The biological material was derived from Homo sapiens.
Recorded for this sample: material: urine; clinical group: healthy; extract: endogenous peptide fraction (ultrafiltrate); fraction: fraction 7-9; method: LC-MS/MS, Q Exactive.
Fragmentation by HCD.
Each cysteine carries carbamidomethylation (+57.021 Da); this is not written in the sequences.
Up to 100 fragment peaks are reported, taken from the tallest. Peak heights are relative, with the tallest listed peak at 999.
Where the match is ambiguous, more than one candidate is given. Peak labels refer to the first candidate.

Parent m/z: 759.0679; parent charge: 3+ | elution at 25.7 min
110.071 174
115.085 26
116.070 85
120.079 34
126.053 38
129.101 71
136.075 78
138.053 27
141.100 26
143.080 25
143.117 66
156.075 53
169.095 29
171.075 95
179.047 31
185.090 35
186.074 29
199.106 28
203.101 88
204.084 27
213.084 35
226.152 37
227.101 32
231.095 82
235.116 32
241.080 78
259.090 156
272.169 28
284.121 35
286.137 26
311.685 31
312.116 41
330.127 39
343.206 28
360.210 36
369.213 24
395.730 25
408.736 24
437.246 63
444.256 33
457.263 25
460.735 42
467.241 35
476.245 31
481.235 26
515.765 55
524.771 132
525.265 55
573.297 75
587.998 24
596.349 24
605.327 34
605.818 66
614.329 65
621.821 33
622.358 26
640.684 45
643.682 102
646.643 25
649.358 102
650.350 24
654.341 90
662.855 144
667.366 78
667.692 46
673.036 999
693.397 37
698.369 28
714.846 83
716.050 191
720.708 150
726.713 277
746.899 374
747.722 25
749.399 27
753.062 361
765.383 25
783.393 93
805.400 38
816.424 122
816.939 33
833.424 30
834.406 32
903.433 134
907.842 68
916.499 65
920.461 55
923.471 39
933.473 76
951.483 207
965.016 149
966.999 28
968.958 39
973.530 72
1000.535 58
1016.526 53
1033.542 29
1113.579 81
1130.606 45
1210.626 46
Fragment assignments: [(116.070, "y1"), (272.169, "y2"), (343.206, "y3"), (833.424, "y8"), (920.461, "y9"), (460.735, "y9++"), (1033.542, "y10"), (1130.606, "y11"), (614.329, "y12++"), (662.855, "y13++"), (698.369, "y14++"), (746.899, "y15++"), (973.530, "y19++"), (649.358, "y19+++"), (673.036, "y20+++"), (716.050, "y21+++"), (259.090, "b2"), (330.127, "b3"), (783.393, "b7"), (951.483, "b9"), (476.245, "b9++"), (524.771, "b10++"), (573.297, "b11++"), (621.821, "b12++"), (966.999, "b19++"), (903.433, "y9-NH3"), (1016.526, "y10-NH3"), (1113.579, "y11-NH3"), (1210.626, "y12-NH3"), (605.327, "y12-H2O++"), (605.818, "y12-NH3++"), (654.341, "y13-NH3++"), (916.499, "y18-NH3++"), (965.016, "y19-NH3++"), (1000.535, "y20-NH3++"), (241.080, "b2-H2O"), (312.116, "b3-H2O"), (765.383, "b7-H2O"), (933.473, "b9-H2O"), (467.241, "b9-H2O++"), (515.765, "b10-H2O++"), (231.095, "a2"), (753.062, "precursor-H2O+++"), (141.100, "int(AP-CO)"), (169.095, "int(AP)"), (185.090, "int(PS)"), (369.213, "int(APSL)"), (622.358, "int(PSLRPA)"), (136.075, "immonium Y")]
Plausible peptides:
- EEAPSLRPAPPPISGGGYRARP	confident
PTMs: none; Formula: C100H159N31O30; Precursor mass error: -2.2 ppm; Share of listed intensity explained: 65%; Bond coverage: 14 of 21; Source protein: Fibrinogen beta chain (FGB, P02675); Precursor neutral mass: 2274.182 Da; Residues the ladder does not order: P4-R7, G15-R19